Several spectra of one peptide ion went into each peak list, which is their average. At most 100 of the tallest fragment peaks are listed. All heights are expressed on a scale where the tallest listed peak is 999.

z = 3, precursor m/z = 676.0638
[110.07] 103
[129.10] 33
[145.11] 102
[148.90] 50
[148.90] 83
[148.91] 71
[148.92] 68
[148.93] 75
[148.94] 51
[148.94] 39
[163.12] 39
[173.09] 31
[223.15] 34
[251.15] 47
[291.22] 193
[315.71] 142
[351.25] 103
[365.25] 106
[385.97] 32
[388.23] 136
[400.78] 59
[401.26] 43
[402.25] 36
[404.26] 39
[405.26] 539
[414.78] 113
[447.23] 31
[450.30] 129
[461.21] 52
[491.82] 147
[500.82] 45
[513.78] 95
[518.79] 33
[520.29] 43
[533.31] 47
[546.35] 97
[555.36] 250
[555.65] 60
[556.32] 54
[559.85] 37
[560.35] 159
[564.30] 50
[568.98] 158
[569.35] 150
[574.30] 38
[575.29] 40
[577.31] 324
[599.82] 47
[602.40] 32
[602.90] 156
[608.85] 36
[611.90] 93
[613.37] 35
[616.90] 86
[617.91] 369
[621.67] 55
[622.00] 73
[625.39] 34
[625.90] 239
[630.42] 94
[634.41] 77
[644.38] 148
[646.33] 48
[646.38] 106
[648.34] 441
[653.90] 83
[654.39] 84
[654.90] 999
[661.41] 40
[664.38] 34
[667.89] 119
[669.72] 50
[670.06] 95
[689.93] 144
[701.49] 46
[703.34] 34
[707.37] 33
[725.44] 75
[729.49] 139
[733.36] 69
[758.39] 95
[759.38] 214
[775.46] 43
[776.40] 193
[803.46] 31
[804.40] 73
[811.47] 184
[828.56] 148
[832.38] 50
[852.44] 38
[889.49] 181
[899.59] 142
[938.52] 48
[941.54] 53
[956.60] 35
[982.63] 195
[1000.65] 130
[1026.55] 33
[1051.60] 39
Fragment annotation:
110.07,immonium H
145.11,intact tag
173.09,internal-AT
223.15,internal-HL-CO
251.15,internal-HL
291.22,y1
315.71,b3^2+
365.25,b4^2+
388.23,y2-NH3
405.26,y2
414.78,b5^2+
450.30,b6^2+
491.82,b7-H2O^2+
500.82,b7^2+
513.78,y8^2+
520.29,y3
560.35,b8-H2O^2+
564.30,y9^2+
569.35,b8^2+
577.31,y4
599.82,y10^2+
625.90,b9^2+
630.42,b3
648.34,y5
670.06,precursor-H2O^3+
689.93,b10^2+
701.49,a4
725.44,b11^2+
729.49,b4
758.39,y6-H2O
759.38,y6-NH3
776.40,y6
811.47,b13^2+
828.56,b5
889.49,y7
899.59,b6
982.63,b7-H2O
1000.65,b7
1026.55,y8
Candidate peptides:
#1 [iTRAQ4plex]-K[iTRAQ4plex]VNVVATHLQAGDNK[iTRAQ4plex] | 0.99
Mods: an iTRAQ 4-plex tag on the N-terminus, an iTRAQ 4-plex tag on K1 and an iTRAQ 4-plex tag on K15
Chemical formula: C80[13C]9H152N25[15N]3O25
Backbone bonds with an ion: 12 of 14
Order taken from the database: K1-N3

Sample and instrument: Sample source (organism): Plasmodium falciparum. Fragmentation was carried out by HCD.